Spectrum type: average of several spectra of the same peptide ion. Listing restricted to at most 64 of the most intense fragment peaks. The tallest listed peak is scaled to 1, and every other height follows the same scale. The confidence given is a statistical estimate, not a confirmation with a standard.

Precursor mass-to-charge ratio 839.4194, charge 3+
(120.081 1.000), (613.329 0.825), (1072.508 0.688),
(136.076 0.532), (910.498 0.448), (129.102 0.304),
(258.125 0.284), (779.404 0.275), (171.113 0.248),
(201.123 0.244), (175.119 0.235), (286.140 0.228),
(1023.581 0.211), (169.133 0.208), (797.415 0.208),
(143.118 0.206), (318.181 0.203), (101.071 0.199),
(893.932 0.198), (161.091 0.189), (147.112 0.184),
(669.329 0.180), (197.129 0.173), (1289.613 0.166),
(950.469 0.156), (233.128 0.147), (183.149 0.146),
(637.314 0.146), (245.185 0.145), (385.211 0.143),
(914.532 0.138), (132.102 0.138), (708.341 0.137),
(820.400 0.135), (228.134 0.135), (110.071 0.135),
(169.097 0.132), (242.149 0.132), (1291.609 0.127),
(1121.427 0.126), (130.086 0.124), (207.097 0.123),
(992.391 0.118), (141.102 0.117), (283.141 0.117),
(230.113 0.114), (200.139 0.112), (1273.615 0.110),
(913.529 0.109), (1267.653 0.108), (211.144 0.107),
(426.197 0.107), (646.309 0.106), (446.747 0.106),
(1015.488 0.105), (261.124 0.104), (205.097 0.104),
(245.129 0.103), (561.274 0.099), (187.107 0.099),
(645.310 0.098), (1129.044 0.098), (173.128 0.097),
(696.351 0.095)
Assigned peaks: 120.081 (b(2)-17^2); 161.091 (y(2)); 242.149 (y(3)-18); 446.747 (b(8)-18^2); 613.329 (b(5)); 779.404 (b(7)-18); 797.415 (b(7)); 820.400 (b(14)^2); 893.932 (b(15)^2); 910.498 (b(8)); 950.469 (b(16)^2); 1023.581 (b(9)); 1072.508 (b(18)^2); 1129.044 (b(19)^2); 1267.653 (b(11))
Top candidate: RVEIDPSLLEDDKEM(+15.99)LEDLVAA - confident
Theoretical neutral mass: 2515.2364 Da; Cleavages seen: 11 of 21; Protein: Nucleoid-associated protein YbaB (ybaB, P0A8B5); Protein positions: 54-75

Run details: The sample analysed here came from Escherichia coli. Precursor fragmentation: HCD.